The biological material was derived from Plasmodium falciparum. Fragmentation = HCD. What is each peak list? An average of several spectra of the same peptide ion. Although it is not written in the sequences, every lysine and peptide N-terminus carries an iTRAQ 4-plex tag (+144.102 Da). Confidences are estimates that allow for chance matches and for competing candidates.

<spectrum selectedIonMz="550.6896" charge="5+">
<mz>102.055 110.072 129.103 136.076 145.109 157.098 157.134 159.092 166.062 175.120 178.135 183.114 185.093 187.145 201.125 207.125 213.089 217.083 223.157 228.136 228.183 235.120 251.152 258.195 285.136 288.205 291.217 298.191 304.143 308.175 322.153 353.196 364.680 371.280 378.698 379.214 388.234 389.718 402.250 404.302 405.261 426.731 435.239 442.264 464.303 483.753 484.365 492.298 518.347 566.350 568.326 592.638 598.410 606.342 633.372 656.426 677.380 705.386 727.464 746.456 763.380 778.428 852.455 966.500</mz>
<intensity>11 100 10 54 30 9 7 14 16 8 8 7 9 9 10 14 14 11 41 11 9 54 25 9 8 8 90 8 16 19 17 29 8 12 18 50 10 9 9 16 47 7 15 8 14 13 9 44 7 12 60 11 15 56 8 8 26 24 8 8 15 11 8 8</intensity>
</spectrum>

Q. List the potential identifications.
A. YALNALSPHISEETLNFHYNK - 99%

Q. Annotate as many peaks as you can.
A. y1 291.217, y2 405.261, y3 568.326, y4 705.386, y4++ 353.196, y5 852.455, y5++ 426.731, y6 966.500, y6++ 483.753, y11++ 763.380, y13+++ 592.638, b1 308.175, b2 379.214, b3 492.298, b4 606.342, b5 677.380, y2-NH3 388.234, a3 464.303, int SP-CO 157.098, int LS-H2O 183.114, int SP 185.093, int LS 201.125, int PH-CO 207.125, int SE 217.083, int HI-CO 223.157, int LN 228.136, int PH 235.120, int HI 251.152, int FH 285.136, int SPH-H2O 304.143, int SPH 322.153, int LSPH 435.239, imm E 102.055, imm H 110.072, imm Y 136.076, whole tag 145.109

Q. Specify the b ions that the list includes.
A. b1, b2, b3, b4 and b5.

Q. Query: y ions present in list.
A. y1, y2, y3, y4, y5, y6, y11 and y13.

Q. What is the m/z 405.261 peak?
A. The peak at m/z 405.261 comes from y2, that is, the last 2 residues (NK), charge 1+.